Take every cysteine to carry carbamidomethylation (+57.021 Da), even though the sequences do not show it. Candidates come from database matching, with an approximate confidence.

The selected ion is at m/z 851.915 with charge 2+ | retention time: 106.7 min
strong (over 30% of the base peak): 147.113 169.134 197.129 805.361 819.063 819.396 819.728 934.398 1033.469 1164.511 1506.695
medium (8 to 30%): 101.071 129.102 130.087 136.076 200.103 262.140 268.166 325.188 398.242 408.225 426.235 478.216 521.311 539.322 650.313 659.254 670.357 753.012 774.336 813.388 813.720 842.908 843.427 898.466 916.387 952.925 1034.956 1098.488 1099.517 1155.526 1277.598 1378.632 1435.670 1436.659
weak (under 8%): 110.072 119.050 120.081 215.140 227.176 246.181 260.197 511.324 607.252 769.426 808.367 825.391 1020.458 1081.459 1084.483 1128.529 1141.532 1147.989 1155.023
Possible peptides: {"PVAGTLMVEPTESEDK": "99%"}
Bond coverage: 12 of 15 | Precursor neutral mass: 1701.815 Da | Order not shown by the fragments: P1-V2, P10-T11, S13-E14
Assigned peaks:
mz,ion
129.102,y_1-H2O
130.087,y_1-NH3
147.113,y_1
169.134,a_2
197.129,b_2
215.140,int. TL
262.140,y_2
268.166,b_3
325.188,b_4
398.242,a_5
408.225,b_5-H2O
426.235,b_5
478.216,y_4
511.324,a_6
521.311,b_6-H2O
539.322,b_6
607.252,y_5
659.254,int. PTESED
670.357,b_7
769.426,b_8
805.361,y_7
842.908,precursor-H2O²⁺
898.466,b_9
916.387,y_8-H2O
934.398,y_8
1033.469,y_9
1164.511,y_10
1277.598,y_11
1378.632,y_12
1435.670,y_13
1506.695,y_14

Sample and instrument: Source organism: Homo sapiens. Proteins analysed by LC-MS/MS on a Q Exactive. Recorded for this sample: method: Q Exactive, LC-MS/MS. Method used for fragmentation: HCD.